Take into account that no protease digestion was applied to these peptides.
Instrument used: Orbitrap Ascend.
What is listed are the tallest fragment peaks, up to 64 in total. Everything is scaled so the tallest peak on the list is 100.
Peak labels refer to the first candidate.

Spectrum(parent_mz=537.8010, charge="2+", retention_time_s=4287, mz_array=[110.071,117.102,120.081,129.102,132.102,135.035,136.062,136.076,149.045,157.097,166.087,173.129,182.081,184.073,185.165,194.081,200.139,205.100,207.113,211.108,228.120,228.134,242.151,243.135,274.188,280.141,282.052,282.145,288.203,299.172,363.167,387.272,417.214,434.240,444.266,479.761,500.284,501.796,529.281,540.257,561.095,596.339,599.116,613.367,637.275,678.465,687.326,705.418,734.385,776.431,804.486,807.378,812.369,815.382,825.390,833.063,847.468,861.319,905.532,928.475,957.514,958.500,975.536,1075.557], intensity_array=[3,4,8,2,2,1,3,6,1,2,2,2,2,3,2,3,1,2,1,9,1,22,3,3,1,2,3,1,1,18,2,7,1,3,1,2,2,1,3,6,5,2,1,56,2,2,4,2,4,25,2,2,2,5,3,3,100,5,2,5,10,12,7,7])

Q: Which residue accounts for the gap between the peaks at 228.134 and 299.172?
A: Measured gap 71.038 versus residue mass 71.037: a match to alanine (A).

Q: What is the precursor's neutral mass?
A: 1073.587 Da, found by subtracting 1.00728 from the m/z and multiplying the difference by 2.

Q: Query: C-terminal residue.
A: Residue: leucine or isoleucine (L/I).

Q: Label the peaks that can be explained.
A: 132.102: y(1) | 288.203: y(2) | 387.272: y(3) | 613.367: y(5) | 776.431: y(6) | 847.468: y(7) | 975.536: y(8) | 228.134: b(2) | 299.172: b(3) | 596.339: y(5)-NH3 | 957.514: y(8)-H2O | 958.500: y(8)-NH3 | 211.108: b(2)-NH3 | 282.145: b(3)-NH3 | 200.139: a(2) | 363.167: int. QAY | 136.076: immonium Y

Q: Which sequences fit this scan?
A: VQAYPEVRI
Match confidence: near certain, 99%

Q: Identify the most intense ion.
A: What appears at m/z 847.468 is y(7), namely the last 7 residues (AYPEVRI), charge 1+.